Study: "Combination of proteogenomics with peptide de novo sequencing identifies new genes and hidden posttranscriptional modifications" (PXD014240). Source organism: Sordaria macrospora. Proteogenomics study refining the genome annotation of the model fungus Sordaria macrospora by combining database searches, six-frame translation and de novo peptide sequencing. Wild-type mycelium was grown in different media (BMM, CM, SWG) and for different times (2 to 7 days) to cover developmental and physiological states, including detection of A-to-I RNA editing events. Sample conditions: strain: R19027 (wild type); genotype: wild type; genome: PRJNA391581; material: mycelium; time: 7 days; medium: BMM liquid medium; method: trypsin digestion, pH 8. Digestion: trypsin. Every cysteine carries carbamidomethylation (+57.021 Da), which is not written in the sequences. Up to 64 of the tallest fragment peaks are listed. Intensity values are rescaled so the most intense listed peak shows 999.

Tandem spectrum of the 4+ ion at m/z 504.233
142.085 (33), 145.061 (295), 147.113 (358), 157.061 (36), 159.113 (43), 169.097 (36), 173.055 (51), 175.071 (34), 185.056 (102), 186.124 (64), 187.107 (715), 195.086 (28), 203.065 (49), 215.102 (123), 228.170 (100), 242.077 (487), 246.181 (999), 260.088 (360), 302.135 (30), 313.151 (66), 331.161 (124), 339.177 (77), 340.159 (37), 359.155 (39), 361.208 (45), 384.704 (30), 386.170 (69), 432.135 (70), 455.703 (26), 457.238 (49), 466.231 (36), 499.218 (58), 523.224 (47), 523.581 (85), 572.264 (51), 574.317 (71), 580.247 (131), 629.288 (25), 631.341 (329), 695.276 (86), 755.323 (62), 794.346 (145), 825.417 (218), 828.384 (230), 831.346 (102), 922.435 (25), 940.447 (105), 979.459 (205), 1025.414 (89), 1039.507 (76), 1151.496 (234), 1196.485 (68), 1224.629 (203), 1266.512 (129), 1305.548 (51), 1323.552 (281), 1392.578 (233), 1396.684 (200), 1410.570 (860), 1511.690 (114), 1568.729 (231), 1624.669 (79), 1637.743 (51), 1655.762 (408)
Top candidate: GSDVSGDGDGKVN(+0.98)GHGGGVDVK [secure]
Modified residues: deamidation on N13
Calculated mass: 2012.9035 Da
Intensity explained: 64%
Cleavages seen: 15 of 21
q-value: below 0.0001
Measured neutral mass: 2012.903 Da
Assignments:
b2: 145.061
y1: 147.113
VS-CO internal: 159.113
VS-H2O internal: 169.097
GD internal: 173.055
SD-CO internal: 175.071
SD-H2O internal: 185.056
GK internal: 186.124
VS internal: 187.107
GH internal: 195.086
SD internal: 203.065
DV internal: 215.102
y2-H2O: 228.170
b3-H2O: 242.077
y2: 246.181
b3: 260.088
SDV internal: 302.135
a4: 331.161
b4: 359.155
y3: 361.208
y8++: 384.704
y15+++: 466.231
y17+++: 523.581
y6: 574.317
y7: 631.341
y9: 825.417
y18++: 828.384
y10-H2O: 922.435
y10: 940.447
y11: 1039.507
y13: 1224.629
y15: 1396.684
y17: 1568.729
y18-H2O: 1637.743
y18: 1655.762